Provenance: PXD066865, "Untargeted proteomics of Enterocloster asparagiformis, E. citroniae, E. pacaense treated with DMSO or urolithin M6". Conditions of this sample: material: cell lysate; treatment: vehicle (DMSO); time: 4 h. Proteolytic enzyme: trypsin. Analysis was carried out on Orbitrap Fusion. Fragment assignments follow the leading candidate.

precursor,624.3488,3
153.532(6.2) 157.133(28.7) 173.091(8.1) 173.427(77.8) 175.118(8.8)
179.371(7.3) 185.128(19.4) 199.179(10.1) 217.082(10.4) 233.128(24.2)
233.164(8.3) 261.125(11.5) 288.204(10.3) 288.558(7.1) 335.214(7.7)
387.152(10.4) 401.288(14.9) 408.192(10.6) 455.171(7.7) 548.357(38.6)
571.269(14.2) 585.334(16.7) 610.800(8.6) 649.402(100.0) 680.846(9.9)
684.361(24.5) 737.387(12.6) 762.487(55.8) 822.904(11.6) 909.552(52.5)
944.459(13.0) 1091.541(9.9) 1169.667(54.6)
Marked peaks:
157.133	a2
175.118	y1
185.128	b2
217.082	int(SE)
233.128	int(PY-CO)
261.125	int(PY)
288.204	y2
401.288	y3
408.192	int(PYF)
548.357	y4
571.269	b6-H2O
585.334	y9++
649.402	y5
684.361	b7-H2O
762.487	y6
909.552	y7
944.459	b9-H2O
1091.541	b10-H2O
1169.667	y9
Proposed sequence: ALSETSIPYFITFLIR
Chance of being right: 99%
Chemical formula: C90H139N19O24
Matched intensity: 73%